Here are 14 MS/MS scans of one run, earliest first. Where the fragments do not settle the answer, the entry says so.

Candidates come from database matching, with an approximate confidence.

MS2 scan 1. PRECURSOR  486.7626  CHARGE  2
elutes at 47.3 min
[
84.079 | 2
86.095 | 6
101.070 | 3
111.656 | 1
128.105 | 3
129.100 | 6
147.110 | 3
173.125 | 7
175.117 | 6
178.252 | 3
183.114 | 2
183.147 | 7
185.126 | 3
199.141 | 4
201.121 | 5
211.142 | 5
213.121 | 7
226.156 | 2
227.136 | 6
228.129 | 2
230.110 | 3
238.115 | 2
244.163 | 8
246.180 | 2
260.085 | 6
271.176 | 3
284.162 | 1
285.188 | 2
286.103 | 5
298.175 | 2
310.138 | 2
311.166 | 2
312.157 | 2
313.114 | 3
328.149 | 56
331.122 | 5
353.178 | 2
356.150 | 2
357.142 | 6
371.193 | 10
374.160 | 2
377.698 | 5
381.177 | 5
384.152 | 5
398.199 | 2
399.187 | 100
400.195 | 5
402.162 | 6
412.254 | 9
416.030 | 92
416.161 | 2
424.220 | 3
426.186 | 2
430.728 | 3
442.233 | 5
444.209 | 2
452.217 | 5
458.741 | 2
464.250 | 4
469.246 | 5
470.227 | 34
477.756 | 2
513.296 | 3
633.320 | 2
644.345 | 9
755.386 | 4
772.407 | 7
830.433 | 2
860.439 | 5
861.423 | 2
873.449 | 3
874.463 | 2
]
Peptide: VTQMTPAPK
Probability correct: 0.90
Competing matches: -
Monoisotopic mass: 971.5110 Da
Precursor error: -0.4 ppm
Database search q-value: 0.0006
Annotated peaks: 147.110 = y1, 244.163 = y2, 412.254 = y4, 513.296 = y5, 644.345 = y6, 772.407 = y7, 873.449 = y8, 201.121 = b2, 129.100 = y1-H2O, 226.156 = y2-H2O, 227.136 = y2-NH3, 298.175 = y3-NH3, 755.386 = y7-NH3, 377.698 = y7-H2O++, 183.114 = b2-H2O, 311.166 = b3-H2O, 312.157 = b3-NH3, 173.125 = a2, 477.756 = prec-H2O++, 84.079 = imm(K-NH3), 101.070 = imm(Q)

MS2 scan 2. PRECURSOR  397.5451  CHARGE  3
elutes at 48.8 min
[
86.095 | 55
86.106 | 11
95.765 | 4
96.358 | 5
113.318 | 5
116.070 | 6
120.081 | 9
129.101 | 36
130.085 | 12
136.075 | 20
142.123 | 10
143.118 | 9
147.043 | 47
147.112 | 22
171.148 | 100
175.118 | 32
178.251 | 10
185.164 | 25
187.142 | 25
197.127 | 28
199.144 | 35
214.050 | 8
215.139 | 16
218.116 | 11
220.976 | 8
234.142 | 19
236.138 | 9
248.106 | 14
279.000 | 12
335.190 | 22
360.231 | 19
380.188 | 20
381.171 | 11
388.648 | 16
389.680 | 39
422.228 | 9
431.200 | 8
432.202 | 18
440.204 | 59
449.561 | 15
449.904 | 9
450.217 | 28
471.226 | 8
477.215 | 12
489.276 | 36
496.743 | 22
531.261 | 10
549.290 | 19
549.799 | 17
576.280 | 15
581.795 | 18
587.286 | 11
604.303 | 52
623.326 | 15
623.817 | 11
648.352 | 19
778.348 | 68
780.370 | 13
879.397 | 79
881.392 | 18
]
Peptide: VVITC[+71.0371]DEGKR
Probability correct: 0.90
Competing matches: -
Annotated peaks: 175.118 = y1, 360.231 = y3, 489.276 = y4, 604.303 = y5, 778.348 = y6, 389.680 = y6++, 879.397 = y7, 440.204 = y7++, 496.743 = y8++, 199.144 = b2, 236.138 = y4-H2O++, 431.200 = y7-H2O++, 171.148 = a2, 187.142 = internal IT-CO, 197.127 = internal IT-H2O, 215.139 = internal IT, 86.095 = imm(L/I)

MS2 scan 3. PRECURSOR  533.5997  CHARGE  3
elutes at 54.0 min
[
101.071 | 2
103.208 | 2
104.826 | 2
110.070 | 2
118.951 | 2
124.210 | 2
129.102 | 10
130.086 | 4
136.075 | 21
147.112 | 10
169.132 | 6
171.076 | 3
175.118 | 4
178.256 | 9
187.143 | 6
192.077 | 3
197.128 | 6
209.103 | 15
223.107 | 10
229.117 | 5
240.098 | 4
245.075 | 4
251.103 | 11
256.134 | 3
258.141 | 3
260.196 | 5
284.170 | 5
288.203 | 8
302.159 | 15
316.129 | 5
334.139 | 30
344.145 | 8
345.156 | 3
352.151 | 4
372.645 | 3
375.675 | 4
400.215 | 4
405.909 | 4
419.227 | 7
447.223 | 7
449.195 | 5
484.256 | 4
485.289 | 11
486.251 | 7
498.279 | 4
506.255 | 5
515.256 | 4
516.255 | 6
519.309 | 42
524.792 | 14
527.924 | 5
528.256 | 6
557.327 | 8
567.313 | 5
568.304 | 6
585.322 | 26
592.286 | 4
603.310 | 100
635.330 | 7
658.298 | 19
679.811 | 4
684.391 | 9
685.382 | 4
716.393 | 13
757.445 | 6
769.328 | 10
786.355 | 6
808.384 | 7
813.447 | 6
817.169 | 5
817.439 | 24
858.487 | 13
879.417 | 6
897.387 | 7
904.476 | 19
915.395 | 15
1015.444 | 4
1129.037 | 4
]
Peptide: KIDEVVEQC[+71.0371]EAHK
Probability correct: 0.90
Competing matches: -
Annotated peaks: 147.112 = y1, 284.170 = y2, 484.256 = y4, 658.298 = y5, 786.355 = y6, 915.395 = y7, 486.251 = b4, 585.322 = b5, 684.391 = b6, 813.447 = b7, 129.102 = y1-H2O, 130.086 = y1-NH3, 769.328 = y6-NH3, 897.387 = y7-H2O, 449.195 = y7-H2O++, 567.313 = b5-H2O, 568.304 = b5-NH3, 557.327 = a5, 527.924 = prec-NH3+++, 344.145 = internal DEV, 101.071 = imm(Q), 110.070 = imm(H), 528.256 = prec-NH3+++ isotope
Probably co-isolated: YSTLPSANSK (2+, m/z 534.27): 251.103 = b2, 352.151 = b3, 419.227 = y4, 506.255 = y5, 603.310 = y6, 716.393 = y7, 817.439 = y8, 904.476 = y9

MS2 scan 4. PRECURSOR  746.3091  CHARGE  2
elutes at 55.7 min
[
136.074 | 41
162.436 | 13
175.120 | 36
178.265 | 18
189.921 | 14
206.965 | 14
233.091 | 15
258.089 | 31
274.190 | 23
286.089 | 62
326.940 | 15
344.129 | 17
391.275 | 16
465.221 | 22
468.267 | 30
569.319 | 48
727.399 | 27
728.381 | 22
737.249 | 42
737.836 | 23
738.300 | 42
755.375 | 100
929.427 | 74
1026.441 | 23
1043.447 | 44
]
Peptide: [-17.0265]-QC[+71.0371]YNC[+71.0371]GETGHVR
Probability correct: 0.90
Competing matches: -
Annotated peaks: 175.120 = y1, 274.190 = y2, 468.267 = y4, 569.319 = y5, 755.375 = y7, 929.427 = y8, 465.221 = y8++, 286.089 = b2, 737.249 = b5, 1026.441 = y9-NH3, 258.089 = a2, 136.074 = imm(Y)

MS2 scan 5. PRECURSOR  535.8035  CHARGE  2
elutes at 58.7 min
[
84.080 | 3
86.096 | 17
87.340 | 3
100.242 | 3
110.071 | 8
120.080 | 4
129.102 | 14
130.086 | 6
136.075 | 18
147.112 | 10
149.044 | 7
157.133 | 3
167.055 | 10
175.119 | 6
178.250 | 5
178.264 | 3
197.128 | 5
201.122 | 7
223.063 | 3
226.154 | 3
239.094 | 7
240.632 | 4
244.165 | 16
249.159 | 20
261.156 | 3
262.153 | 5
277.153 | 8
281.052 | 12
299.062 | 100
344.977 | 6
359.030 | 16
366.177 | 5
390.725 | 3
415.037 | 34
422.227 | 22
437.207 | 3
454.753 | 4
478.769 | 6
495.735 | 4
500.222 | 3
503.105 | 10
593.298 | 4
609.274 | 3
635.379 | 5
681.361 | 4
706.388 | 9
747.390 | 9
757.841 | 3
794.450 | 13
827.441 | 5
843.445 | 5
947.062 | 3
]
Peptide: YILNHSVPK
Probability correct: 0.95
Competing matches: -
Monoisotopic mass: 1069.5920 Da
Precursor error: +0.4 ppm
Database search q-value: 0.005
Annotated peaks: 147.112 = y1, 244.165 = y2, 681.361 = y6, 794.450 = y7, 277.153 = b2, 827.441 = b7, 129.102 = y1-H2O, 130.086 = y1-NH3, 226.154 = y2-H2O, 249.159 = a2, 84.080 = imm(K-NH3), 86.096 = imm(L/I), 110.071 = imm(H), 136.075 = imm(Y)

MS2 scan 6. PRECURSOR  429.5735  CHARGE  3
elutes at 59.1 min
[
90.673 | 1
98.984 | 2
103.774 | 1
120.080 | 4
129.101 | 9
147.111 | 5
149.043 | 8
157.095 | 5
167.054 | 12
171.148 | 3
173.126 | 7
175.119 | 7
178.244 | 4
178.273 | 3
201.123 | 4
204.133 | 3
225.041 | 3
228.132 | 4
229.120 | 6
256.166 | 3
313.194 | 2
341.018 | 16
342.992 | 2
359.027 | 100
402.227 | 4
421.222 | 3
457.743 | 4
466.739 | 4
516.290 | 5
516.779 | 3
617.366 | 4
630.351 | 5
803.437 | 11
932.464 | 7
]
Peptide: VGVVEGELNSKR
Probability correct: 0.99
Competing matches: -
Monoisotopic mass: 1285.6990 Da
Precursor error: -0.3 ppm
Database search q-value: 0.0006
Annotated peaks: 175.119 = y1, 617.366 = y5, 803.437 = y7, 402.227 = y7++, 932.464 = y8, 466.739 = y8++, 157.095 = b2, 256.166 = b3, 457.743 = y8-H2O++, 129.101 = a2

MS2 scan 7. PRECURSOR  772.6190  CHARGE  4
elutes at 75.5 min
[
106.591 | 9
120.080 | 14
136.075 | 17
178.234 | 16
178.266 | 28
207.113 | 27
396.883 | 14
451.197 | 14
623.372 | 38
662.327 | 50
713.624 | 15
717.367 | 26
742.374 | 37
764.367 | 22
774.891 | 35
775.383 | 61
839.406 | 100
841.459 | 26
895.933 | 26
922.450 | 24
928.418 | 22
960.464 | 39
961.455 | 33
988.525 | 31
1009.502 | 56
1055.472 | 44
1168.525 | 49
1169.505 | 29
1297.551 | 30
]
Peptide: LRAPGQPGHYIDQDELEIDEDEYKEK
Probability correct: 0.90
Competing matches: -
Monoisotopic mass: 3086.4469 Da
Precursor error: +0.0 ppm
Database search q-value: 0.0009
Annotated peaks: 1055.472 = y8, 1168.525 = y9, 623.372 = b6, 717.367 = b13++, 774.891 = b14++, 839.406 = b15++, 895.933 = b16++, 960.464 = b17++, 136.075 = imm(Y)

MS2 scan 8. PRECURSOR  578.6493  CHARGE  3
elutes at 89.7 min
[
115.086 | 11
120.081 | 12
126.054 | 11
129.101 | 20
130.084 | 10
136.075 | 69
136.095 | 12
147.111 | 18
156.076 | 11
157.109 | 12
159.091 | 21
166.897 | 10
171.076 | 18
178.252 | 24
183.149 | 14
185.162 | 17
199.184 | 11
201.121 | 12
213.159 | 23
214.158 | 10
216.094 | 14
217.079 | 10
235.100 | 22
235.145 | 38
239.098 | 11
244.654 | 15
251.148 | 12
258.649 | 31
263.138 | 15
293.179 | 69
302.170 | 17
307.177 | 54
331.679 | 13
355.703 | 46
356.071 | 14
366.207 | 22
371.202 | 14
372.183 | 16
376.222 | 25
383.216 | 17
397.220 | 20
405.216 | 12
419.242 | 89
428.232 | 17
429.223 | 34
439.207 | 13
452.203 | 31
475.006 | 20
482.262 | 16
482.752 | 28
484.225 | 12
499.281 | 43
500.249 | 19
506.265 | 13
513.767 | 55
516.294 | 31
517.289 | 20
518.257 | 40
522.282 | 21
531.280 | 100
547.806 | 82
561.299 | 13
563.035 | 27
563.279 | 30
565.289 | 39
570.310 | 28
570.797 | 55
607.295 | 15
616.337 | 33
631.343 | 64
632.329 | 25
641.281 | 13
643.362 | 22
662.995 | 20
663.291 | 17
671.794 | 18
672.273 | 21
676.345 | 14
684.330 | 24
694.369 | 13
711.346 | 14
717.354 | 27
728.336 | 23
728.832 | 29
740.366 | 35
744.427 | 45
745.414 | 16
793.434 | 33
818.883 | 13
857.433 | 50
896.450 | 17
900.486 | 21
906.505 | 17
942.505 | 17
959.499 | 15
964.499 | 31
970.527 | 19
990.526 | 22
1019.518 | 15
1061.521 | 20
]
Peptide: WQHIPLSQLIEQNK
Probability correct: 0.99
Competing matches: -
Monoisotopic mass: 1732.9261 Da
Precursor error: +0.0 ppm
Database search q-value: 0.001
Annotated peaks: 147.111 = y1, 518.257 = y4, 631.343 = y5, 744.427 = y6, 959.499 = y8, 452.203 = b3, 565.289 = b4, 331.679 = b5++, 990.526 = b8, 129.101 = y1-H2O, 371.202 = y3-H2O, 372.183 = y3-NH3, 500.249 = y4-H2O, 428.232 = y7-NH3++, 942.505 = y8-NH3, 159.091 = imm(W)

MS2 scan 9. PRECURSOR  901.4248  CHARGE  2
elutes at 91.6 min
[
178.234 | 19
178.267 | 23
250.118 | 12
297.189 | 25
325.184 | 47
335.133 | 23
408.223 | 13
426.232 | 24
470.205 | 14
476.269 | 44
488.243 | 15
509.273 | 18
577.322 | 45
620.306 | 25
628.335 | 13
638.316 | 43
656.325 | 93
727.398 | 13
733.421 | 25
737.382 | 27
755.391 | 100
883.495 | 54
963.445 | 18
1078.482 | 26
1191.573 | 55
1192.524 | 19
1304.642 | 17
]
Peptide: GYNYILDC[+71.0371]TDSPLTR
Probability correct: 0.90
Competing matches: -
Annotated peaks: 963.445 = y8, 1078.482 = y9, 1191.573 = y10, 1304.642 = y11, 335.133 = b3

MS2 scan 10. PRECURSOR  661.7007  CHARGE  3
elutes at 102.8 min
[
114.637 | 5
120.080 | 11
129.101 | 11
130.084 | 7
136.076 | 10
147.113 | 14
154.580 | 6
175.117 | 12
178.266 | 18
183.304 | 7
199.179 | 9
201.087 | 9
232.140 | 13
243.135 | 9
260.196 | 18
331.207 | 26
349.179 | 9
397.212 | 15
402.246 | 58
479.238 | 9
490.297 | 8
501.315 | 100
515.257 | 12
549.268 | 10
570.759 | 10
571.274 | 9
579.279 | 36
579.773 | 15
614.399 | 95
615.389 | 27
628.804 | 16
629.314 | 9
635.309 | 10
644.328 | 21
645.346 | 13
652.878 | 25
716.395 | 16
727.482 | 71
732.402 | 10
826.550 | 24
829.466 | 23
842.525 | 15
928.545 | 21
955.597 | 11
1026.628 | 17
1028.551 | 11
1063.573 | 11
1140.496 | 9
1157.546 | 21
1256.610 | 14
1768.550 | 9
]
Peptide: TNKQENLEAEVLLVAVGR
Probability correct: 0.99
Competing matches: -
Monoisotopic mass: 1982.0797 Da
Precursor error: +0.3 ppm
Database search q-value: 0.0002
Annotated peaks: 175.117 = y1, 232.140 = y2, 331.207 = y3, 402.246 = y4, 501.315 = y5, 614.399 = y6, 727.482 = y7, 826.550 = y8, 955.597 = y9, 1026.628 = y10, 479.238 = b8++, 1157.546 = b10, 579.279 = b10++, 1256.610 = b11, 628.804 = b11++, 570.759 = b10-NH3++, 201.087 = internal EA, 243.135 = internal LE

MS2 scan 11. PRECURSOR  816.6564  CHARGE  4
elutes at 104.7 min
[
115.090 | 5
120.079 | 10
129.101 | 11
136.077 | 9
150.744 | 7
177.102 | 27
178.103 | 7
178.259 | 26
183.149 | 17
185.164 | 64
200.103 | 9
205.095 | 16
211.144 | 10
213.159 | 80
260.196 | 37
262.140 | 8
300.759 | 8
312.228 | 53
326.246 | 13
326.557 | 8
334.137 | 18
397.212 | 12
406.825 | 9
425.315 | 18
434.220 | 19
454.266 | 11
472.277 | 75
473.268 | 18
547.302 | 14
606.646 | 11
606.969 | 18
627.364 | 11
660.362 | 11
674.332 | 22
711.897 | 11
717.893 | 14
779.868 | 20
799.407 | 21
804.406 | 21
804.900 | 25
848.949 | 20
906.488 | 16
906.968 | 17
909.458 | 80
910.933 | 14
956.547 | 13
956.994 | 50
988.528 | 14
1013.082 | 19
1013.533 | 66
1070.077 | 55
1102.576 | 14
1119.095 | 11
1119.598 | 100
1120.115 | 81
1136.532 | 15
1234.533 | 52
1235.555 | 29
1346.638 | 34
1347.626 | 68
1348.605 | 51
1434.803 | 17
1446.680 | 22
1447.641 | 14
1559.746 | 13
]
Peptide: GFEIDAYHETALVPIADLFNHHVSDPDLK
Probability correct: 0.90
Competing matches: -
Monoisotopic mass: 3262.5935 Da
Precursor error: +0.9 ppm
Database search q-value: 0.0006
Annotated peaks: 260.196 = y2, 472.277 = y4, 674.332 = y6, 804.406 = y14++, 909.458 = y16++, 606.646 = y16+++, 205.095 = b2, 334.137 = b3, 1234.533 = b11, 1347.626 = b12, 1446.680 = b13, 129.101 = y1-H2O, 454.266 = y4-H2O, 177.102 = a2, 120.079 = imm(F), 136.077 = imm(Y), 178.103 = a2 isotope, 804.900 = y14++ isotope

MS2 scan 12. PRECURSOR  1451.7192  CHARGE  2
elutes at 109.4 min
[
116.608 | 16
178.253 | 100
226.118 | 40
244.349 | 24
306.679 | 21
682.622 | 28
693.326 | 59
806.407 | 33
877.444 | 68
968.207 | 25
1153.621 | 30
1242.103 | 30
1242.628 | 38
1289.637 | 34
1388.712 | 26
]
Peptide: GYSLPQSVYGGIEYVQNAVAIGC[+71.0371]DVTK
Probability correct: 0.60
Competing matches: none of these (confidence 0.40)
Annotated peaks: 693.326 = y6, 806.407 = y7, 877.444 = y8, 1289.637 = y12, 1388.712 = y13

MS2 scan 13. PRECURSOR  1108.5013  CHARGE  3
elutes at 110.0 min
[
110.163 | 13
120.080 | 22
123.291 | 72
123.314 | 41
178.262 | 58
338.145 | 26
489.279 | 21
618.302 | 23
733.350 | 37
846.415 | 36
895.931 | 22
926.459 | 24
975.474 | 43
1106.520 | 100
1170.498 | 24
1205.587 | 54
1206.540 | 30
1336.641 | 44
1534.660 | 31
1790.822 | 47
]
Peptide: WTYEEFESFTNVPNGSVMVMELDESINR
Probability correct: 0.90
Competing matches: -
Monoisotopic mass: 3322.4798 Da
Precursor error: +0.7 ppm
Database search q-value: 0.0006
Annotated peaks: 489.279 = y4, 733.350 = y6, 975.474 = y8, 1106.520 = y9, 1205.587 = y10, 1336.641 = y11, 1790.822 = y16, 895.931 = y16++, 120.080 = imm(F)

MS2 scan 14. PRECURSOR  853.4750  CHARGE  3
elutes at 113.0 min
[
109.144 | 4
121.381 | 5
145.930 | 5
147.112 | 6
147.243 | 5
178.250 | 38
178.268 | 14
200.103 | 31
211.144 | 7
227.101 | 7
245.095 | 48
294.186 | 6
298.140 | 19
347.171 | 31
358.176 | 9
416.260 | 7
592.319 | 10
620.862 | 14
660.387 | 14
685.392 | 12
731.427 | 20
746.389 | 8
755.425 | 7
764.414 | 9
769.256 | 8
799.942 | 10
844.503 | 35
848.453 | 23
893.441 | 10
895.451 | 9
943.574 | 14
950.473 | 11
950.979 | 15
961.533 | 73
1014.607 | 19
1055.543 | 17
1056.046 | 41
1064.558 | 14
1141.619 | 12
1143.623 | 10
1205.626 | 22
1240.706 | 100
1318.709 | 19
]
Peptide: KGDTVAIYLPM(ox)IPEAVIAMLAVAR
Probability correct: 0.90
Competing matches: -
Monoisotopic mass: 2557.4012 Da
Precursor error: +0.8 ppm
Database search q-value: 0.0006
Annotated peaks: 416.260 = y4, 660.387 = y6, 731.427 = y7, 844.503 = y8, 943.574 = y9, 1014.607 = y10, 1240.706 = y12, 620.862 = y12++, 685.392 = b7, 848.453 = b8, 961.533 = b9, 1205.626 = b11, 1318.709 = b12, 1141.619 = b11-CH4SO, 211.144 = internal LP, 245.095 = internal PM(ox), 298.140 = internal PEA

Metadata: Recorded for this sample: organism: Saccharomyces cerevisiae. Proteins were digested with trypsin. Fragmentation type: HCD.